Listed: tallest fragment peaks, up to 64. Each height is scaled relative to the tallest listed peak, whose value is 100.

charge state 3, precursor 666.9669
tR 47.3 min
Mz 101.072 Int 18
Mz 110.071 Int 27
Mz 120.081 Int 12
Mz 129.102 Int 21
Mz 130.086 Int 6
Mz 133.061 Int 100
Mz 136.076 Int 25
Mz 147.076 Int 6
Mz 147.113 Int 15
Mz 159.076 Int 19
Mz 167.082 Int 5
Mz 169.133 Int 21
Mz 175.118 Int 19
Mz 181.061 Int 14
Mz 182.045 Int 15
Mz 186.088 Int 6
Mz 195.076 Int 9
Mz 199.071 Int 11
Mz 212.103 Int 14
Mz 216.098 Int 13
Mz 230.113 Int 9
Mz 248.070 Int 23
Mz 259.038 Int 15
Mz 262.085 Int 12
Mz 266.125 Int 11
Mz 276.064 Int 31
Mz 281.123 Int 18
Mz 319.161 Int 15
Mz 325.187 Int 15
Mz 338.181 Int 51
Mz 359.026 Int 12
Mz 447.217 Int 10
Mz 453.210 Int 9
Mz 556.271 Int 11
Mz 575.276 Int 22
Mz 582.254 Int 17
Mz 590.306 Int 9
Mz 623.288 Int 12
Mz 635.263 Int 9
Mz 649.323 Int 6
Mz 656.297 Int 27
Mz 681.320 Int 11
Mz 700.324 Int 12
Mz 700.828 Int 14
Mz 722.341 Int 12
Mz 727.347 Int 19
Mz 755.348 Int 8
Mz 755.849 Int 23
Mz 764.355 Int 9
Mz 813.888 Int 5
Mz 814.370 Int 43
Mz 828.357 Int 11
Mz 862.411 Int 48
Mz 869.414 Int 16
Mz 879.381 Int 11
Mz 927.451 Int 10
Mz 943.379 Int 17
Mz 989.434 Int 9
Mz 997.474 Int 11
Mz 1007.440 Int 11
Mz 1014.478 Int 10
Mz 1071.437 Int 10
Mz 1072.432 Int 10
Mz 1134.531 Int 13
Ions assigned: 147.113: y1 +K; 319.161: y3 +GD; 447.217: y4 +Q; 575.276: y5 +Q; 722.341: y6 +F; 869.414: y7 +F; 997.474: y8 +Q; 1134.531: y9 +H; 700.324: y11^2 +HQ; 764.355: y12^2 +Q; 813.888: y13^2 +V; 862.411: y14^2 +P; 276.064: b2 +DC[Carbamidomethyl]; 129.102: y1-H2O; 130.086: y1-NH3; 623.288: y10-NH3^2; 755.348: y12-H2O^2; 755.849: y12-NH3^2; 248.070: a2; 325.187: internal-PVQ; 590.306: internal-PVQHQ; 101.072: immonium Q; 110.071: immonium H; 120.081: immonium F; 700.828: y11^2 iso1
Sequence: DC[Carbamidomethyl]PVQHQHQFFQQGDK
ID confidence: confident
Next best: none found
Modifications: carbamidomethylation on C2
Molecular formula: C86H123N27O27S
Calculated mass: 1997.8802 Da
Mass error: -0.7 ppm
Bond coverage: 12 of 15
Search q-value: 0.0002

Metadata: Biological source: Aedes aegypti aegypti. Aedes aegypti females were injected with dsRNA against eggshell organizing factor 1 (EOF1) or a firefly luciferase control, then blood fed. Eggshells from mature follicles were isolated and their proteins compared by proteomics to find proteins changed by EOF1 knockdown. Eggshells enriched by Dounce homogenization and filtration, extracted in 6 M guanidine HCl, ethanol precipitated, run 1 cm into SDS-PAGE gel, in-gel trypsin/LysC digestion, Q Exactive Plus nanoESI LC-MS/MS. The sample: material: eggshell from mature ovarian follicles; extract: 6 M guanidine hydrochloride extraction, gel band; time: 4 days after blood meal. Protease: trypsin. Measurements were performed with Q Exactive Plus as the instrument.